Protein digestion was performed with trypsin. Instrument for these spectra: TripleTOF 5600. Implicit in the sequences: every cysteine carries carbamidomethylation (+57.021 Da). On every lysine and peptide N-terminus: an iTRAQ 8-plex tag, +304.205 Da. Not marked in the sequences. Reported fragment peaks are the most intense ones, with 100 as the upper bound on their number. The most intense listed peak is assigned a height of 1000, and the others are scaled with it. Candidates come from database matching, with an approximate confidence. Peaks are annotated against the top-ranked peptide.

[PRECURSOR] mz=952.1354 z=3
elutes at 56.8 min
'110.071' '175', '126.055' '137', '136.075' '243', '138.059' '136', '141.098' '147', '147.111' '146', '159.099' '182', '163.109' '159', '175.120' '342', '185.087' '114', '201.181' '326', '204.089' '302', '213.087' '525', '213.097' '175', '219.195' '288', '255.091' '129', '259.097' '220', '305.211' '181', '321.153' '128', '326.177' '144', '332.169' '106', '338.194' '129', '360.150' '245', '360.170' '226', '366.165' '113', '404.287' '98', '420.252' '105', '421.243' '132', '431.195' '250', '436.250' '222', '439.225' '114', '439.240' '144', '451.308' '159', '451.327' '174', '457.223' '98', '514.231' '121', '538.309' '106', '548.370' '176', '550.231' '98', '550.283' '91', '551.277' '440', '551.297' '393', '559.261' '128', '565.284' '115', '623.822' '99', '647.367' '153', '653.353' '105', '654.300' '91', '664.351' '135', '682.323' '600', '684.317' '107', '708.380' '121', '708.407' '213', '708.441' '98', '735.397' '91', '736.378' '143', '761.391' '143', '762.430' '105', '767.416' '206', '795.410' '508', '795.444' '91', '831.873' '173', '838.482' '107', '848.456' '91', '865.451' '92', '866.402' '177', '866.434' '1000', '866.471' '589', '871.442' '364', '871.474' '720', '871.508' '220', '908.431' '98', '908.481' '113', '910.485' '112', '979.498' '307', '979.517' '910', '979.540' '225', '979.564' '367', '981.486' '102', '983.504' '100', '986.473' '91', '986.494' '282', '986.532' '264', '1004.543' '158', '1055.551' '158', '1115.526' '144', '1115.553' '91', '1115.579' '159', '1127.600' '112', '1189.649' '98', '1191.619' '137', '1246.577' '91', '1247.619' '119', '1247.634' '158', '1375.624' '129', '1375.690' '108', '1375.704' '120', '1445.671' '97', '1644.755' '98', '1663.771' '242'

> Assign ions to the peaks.
175.120: y1 +R
439.225: y3 +TY
538.309: y4 +V
708.407: y6 +GL
871.474: y7 +Y
986.494: y8 +N(+0.98)
1115.526: y9 +E
1246.577: y10 +M
1445.671: y13 +AGA
1663.771: y15 +FA
436.250: b1 +M
551.277: b2 +D
682.323: b3 +M
795.410: b4 +I
866.434: b5 +A
979.517: b6 +I
1191.619: b8 +PD
321.153: y2-NH3
986.473: y18-NH3²⁺
431.195: internal DMIA
136.075: Y immonium
305.211: intact tag

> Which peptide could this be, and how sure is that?
MDMIAIPDFAAGAMEN(+0.98)YGLVTYR (99%)

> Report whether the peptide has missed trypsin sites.
Zero missed sites.

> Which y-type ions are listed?
y1, y3, y4, y6, y7, y8, y9, y10, y13 and y15.

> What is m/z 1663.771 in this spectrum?
m/z 1663.771 corresponds to y15, i.e. the last 15 residues (FAAGAMENYGLVTYR), charge 1+.

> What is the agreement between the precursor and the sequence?
Against the calculated m/z of 952.1304, the error is +5.2 ppm.